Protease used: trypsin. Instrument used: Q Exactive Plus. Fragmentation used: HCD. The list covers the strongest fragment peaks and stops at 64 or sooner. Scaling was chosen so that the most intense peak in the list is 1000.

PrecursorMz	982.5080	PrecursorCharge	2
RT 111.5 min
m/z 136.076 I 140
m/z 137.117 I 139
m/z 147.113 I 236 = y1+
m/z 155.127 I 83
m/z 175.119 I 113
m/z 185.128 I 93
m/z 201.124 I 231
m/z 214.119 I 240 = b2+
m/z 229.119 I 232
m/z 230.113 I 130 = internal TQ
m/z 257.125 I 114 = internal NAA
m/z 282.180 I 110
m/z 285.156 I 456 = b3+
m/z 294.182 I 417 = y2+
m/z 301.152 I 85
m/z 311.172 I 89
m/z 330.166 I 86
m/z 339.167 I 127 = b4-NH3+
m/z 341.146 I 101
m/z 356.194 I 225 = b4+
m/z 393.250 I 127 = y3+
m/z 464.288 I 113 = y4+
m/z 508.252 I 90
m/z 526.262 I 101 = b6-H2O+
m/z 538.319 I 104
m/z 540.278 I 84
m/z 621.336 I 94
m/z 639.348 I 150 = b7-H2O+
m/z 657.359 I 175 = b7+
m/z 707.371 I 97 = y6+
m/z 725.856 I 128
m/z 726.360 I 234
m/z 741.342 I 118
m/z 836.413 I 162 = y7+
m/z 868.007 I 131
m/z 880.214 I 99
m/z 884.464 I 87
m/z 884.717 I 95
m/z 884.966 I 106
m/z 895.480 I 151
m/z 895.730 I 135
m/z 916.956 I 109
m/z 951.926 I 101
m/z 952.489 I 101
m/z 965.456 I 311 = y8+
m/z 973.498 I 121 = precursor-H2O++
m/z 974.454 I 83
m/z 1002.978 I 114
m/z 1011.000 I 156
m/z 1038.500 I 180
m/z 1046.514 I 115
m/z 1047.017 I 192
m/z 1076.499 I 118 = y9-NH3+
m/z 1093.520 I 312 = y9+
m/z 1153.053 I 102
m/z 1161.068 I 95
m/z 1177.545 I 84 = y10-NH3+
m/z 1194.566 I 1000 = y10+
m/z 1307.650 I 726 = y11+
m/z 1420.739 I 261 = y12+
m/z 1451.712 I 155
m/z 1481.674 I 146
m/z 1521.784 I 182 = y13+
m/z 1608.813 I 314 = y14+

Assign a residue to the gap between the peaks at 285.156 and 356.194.
The observed gap, 71.038, agrees with the residue mass of alanine (A), 71.037.

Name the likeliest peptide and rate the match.
VNAASTLLTQEENEAVFK 99%

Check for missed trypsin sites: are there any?
No site was missed.